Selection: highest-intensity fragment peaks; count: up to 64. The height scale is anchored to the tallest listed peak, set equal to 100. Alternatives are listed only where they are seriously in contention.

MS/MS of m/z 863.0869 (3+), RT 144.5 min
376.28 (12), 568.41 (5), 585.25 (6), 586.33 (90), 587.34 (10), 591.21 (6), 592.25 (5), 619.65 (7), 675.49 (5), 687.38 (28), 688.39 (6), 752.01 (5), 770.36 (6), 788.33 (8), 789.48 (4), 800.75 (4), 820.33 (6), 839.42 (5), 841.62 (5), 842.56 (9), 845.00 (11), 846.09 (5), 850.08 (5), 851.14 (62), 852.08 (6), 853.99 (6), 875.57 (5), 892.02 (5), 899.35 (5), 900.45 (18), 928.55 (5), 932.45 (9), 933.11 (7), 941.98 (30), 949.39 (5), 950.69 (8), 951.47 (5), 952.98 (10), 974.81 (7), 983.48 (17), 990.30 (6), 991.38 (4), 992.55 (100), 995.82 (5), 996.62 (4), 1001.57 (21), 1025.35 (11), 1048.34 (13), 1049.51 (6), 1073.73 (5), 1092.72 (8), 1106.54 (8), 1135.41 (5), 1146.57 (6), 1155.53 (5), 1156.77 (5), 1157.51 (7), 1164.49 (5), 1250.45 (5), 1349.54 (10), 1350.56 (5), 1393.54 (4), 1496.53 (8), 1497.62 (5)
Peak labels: {"y1": 376.28, "y3": 586.33, "y4": 687.38, "y19(2+)": 1164.49, "b5": 591.21, "b7": 820.33, "b8": 949.39, "b9": 1048.34, "b10": 1135.41, "b11": 1250.45, "b12": 1349.54, "b13": 1496.53, "b16(2+)": 900.45, "b18(2+)": 1001.57, "b20(2+)": 1106.54, "y19-18(2+)": 1155.53, "b17-18(2+)": 941.98, "b18-18(2+)": 992.55, "y3 M+1": 587.34, "y4 M+1": 688.39, "b9 M+1": 1049.51, "b12 M+1": 1350.56, "b13 M+1": 1497.62}
ID: MQEAMTQEVSDVFSDTTTPIK[TMT6plex]
How sure: 0.99
Precursor error: -0.3 ppm | Matched intensity: 56% | Bonds covered: 13 of 20 | Species: Homo sapiens | Neutral mass: 2586.239 Da

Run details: The sample analysed here came from Homo sapiens. Protease used: trypsin. Note that the data were acquired on Orbitrap Fusion with CID fragmentation. Expect fragment mass errors of up to 0.5 m/z.